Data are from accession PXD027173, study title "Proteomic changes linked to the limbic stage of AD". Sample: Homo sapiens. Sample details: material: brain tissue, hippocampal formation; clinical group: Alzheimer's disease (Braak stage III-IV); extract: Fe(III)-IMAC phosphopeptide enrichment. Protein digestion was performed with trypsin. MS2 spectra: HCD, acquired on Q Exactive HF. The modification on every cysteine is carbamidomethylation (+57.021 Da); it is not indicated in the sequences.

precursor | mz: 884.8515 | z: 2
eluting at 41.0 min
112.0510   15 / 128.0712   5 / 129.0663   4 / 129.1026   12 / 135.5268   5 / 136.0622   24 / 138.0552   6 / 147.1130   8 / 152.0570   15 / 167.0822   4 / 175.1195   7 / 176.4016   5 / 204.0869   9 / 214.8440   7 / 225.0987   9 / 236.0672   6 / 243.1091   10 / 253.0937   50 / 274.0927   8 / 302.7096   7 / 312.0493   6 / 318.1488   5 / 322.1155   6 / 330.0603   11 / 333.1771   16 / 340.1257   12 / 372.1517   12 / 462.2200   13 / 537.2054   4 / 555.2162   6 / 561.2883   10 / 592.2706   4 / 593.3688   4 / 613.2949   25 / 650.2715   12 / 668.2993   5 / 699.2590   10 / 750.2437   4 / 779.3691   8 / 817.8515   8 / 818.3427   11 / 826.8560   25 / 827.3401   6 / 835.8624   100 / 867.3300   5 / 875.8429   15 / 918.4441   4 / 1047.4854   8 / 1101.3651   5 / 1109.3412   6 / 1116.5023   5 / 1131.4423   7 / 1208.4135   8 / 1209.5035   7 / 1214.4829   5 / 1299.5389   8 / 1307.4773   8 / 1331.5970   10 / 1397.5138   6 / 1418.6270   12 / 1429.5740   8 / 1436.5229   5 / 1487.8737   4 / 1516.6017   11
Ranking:
* DHSSQS[+79.9663]EEEVVEGEK	0.99
PTMs: phosphorylation on S6 | Molecular formula: C67H106N19O35P | Precursor mass error: +2.7 ppm | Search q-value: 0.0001 | Taxon: Homo sapiens | Measured neutral mass: 1767.688 Da
Matched peaks: 147.1130: y1 | 333.1771: y3 | 462.2200: y4 | 561.2883: y5 | 918.4441: y8 | 1047.4854: y9 | 1214.4829: y10 | 1429.5740: y12 | 1516.6017: y13 | 827.3401: y14^2 | 253.0937: b2 | 340.1257: b3 | 555.2162: b5 | 1109.3412: b9 | 1208.4135: b10 | 1307.4773: b11 | 1436.5229: b12 | 129.1026: y1-18 | 1116.5023: y10-98 | 1331.5970: y12-98 | 1418.6270: y13-98 | 322.1155: b3-18 | 537.2054: b5-18 | 1209.5035: b11-98 | 225.0987: a2 | 835.8624: p-98^2 | 875.8429: p-18^2